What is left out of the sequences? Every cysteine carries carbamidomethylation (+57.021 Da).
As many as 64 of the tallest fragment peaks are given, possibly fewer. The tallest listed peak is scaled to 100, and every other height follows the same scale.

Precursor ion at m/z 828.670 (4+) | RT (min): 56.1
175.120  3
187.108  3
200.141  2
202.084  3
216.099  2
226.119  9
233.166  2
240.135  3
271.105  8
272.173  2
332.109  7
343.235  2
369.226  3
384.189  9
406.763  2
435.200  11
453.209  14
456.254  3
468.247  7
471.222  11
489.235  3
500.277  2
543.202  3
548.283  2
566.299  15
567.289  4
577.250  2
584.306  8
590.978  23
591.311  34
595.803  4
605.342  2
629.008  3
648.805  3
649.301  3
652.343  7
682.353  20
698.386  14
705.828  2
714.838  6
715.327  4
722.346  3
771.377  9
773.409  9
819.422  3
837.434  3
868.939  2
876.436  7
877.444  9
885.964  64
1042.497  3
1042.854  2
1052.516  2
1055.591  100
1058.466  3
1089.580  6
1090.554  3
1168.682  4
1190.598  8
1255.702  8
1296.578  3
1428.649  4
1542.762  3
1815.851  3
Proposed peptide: VSALEKEEPDSENIPQELLSNLGHPESPPR (confident, 99%)
Calculated monoisotopic mass: 3310.6317 Da
Matched intensity: 50%
Protein match: S-phase kinase-associated protein 2 (SKP2, Q13309)
Residues the ladder does not order: V1-S2, A3-E5, K6-N13, E17-L18, S20-L22, P25-E26
Labelled peaks: y1 at 175.120 | b2 at 187.108 | internal SN at 202.084 | internal PQ at 226.119 | b3-H2O at 240.135 | y2 at 272.173 | internal DSE at 332.109 | y3 at 369.226 | y4 at 456.254 | internal IPQE at 468.247 | b5 at 500.277 | y5-H2O at 567.289 | y16(3+) at 590.978 | y16(3+) iso1 at 591.311 | y11(2+) at 595.803 | b12-H2O(2+) at 648.805 | b12-NH3(2+) at 649.301 | y12(2+) at 652.343 | y6 at 682.353 | b13-H2O(2+) at 705.828 | b13(2+) at 714.838 | b14(2+) at 771.377 | y14(2+) at 773.409 | y7 at 819.422 | y15(2+) at 837.434 | y8 at 876.436 | b24(3+) at 877.444 | y16(2+) at 885.964 | y11 at 1190.598 | b13 at 1428.649

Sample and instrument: Organism(s): Homo sapiens. Fragmentation: HCD.